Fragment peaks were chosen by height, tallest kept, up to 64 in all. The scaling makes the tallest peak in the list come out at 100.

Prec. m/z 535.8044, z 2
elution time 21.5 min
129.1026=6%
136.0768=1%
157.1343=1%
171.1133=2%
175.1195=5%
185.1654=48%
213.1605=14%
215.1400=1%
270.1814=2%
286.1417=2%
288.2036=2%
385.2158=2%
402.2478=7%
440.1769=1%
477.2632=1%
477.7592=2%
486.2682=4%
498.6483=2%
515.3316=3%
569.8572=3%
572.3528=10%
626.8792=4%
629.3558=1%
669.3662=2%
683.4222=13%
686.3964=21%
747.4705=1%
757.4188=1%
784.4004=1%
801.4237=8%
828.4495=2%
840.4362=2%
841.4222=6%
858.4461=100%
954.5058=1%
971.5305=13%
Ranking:
- VLGDNGINIR, probability 99%
Theoretical neutral mass: 1069.5880 Da; Precursor mass error: +5.8 ppm; Precursor neutral mass: 1069.594 Da; Residues whose order the peaks leave open: none
Ions assigned:
129.1026=6% [?]
136.0768=1% [?]
157.1343=1% [?]
171.1133=2% [internal LG]
175.1195=5% [y1]
185.1654=48% [a2]
213.1605=14% [b2]
215.1400=1% [?]
270.1814=2% [b3]
286.1417=2% [internal LGD]
288.2036=2% [y2]
385.2158=2% [?]
402.2478=7% [y3]
440.1769=1% [?]
477.2632=1% [y9-H2O++]
477.7592=2% [y9-NH3++]
486.2682=4% [y9++]
498.6483=2% [?]
515.3316=3% [y4]
569.8572=3% [?]
572.3528=10% [y5]
626.8792=4% [?]
629.3558=1% [?]
669.3662=2% [?]
683.4222=13% [?]
686.3964=21% [y6]
747.4705=1% [?]
757.4188=1% [?]
784.4004=1% [y7-NH3]
801.4237=8% [y7]
828.4495=2% [?]
840.4362=2% [y8-H2O]
841.4222=6% [y8-NH3]
858.4461=100% [y8]
954.5058=1% [y9-NH3]
971.5305=13% [y9]

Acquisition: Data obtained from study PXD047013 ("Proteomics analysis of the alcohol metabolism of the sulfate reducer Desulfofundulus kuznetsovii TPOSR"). Organism: Desulfofundulus sp. TPOSR. Conditions of this sample: strain: TPOSR (DSM 110707); genome: GCF_011393055.1; material: cells; treatment: lactate (20 mM) as electron donor; time: mid-exponential phase. The enzyme used for digestion was trypsin. Spectra were acquired by HCD fragmentation; the instrument was Orbitrap Exploris 480.